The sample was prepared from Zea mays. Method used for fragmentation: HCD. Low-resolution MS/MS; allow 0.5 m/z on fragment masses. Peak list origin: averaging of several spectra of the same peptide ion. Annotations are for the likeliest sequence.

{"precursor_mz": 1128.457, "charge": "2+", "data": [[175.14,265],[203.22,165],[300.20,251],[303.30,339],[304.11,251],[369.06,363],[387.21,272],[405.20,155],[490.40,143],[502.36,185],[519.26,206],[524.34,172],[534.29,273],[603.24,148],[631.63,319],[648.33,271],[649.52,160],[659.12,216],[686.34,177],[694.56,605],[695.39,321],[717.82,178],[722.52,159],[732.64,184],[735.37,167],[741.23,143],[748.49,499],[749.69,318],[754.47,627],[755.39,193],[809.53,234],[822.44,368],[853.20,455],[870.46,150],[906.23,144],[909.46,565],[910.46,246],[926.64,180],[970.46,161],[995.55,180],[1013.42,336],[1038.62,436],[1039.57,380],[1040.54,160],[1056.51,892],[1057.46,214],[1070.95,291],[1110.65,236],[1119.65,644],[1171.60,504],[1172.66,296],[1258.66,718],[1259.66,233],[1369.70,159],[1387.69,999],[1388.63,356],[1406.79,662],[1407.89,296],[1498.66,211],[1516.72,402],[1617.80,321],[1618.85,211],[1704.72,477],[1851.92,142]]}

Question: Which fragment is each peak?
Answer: 203.22 = a2, 300.20 = b3-H2O, 303.30 = y2, 387.21 = b4-H2O, 405.20 = b4, 502.36 = y4-NH3, 519.26 = y4, 524.34 = a5, 534.29 = b5-H2O, 648.33 = y5, 694.56 = y12^2+, 735.37 = y6, 809.53 = y14^2+, 822.44 = y7, 853.20 = y15^2+, 909.46 = y8, 910.46 = y8 M+1, 926.64 = y16^2+, 970.46 = a9, 1013.42 = y18^2+, 1056.51 = y9, 1057.46 = y9 M+1, 1070.95 = y19^2+, 1119.65 = precursor-H2O^2+, 1171.60 = y10, 1172.66 = y10 M+1, 1258.66 = y11, 1259.66 = y11 M+1, 1369.70 = y12-H2O, 1387.69 = y12, 1388.63 = y12 M+1, 1498.66 = y13-H2O, 1516.72 = y13, 1617.80 = y14, 1618.85 = y14 M+1, 1704.72 = y15, 1851.92 = y16

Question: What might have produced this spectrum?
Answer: {"DDSSFSTEESDFSSSETDRK": "99%"}

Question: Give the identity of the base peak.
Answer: The annotation at m/z 1387.69 is y12, which stands for the last 12 residues (ESDFSSSETDRK), charge 1+.